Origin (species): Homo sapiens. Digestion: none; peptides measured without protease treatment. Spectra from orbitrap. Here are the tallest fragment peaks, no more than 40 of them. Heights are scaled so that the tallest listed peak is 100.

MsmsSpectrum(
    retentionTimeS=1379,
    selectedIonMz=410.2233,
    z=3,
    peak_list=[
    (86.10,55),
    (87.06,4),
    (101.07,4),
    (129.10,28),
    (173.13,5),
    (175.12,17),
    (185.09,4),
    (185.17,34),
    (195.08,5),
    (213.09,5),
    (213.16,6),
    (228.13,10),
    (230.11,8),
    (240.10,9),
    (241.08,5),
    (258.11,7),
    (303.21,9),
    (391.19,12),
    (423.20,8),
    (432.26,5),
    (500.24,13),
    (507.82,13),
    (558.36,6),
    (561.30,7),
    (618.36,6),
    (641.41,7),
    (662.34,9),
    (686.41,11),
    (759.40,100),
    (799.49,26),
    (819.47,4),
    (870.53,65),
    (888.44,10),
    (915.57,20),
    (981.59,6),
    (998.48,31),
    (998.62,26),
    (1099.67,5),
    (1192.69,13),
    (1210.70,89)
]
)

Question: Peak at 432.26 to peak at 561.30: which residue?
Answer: Peak-to-peak difference 129.04; matches glutamate (E), residue mass 129.04.

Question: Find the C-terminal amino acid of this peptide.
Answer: Arginine, symbol R.

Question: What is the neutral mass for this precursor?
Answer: The m/z less the proton mass (1.00728), all multiplied by 3, is 1227.648 Da.

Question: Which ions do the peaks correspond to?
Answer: y1 +R 175.12 | y2 +K 303.21 | y3 +E 432.26 | y4 +E 561.30 | y5 +T 662.34 | y6 +P 759.40 | y7 +E 888.44 | b2 +IV 213.16 | y8-NH3++ 500.24 | a2 185.17 | int. VQ 228.13 | int. QE-CO 230.11 | int. QE-H2O 240.10 | int. QE 258.11 | imm L/I 86.10 | imm Q 101.07

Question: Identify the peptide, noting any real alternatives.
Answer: IVQEPTEEKR (99%)

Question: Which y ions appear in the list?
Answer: y1, y2, y3, y4, y5, y6 and y7.

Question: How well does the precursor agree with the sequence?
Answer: Taking 410.2226 as the calculated m/z, the error equals +1.8 ppm.

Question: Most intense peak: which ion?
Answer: Peak at m/z 759.40, assigned y6: the last 6 residues (PTEEKR), charge 1+.

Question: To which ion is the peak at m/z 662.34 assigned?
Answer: The ion y5 gives the peak at m/z 662.34; it corresponds to the last 5 residues (TEEKR), charge 1+.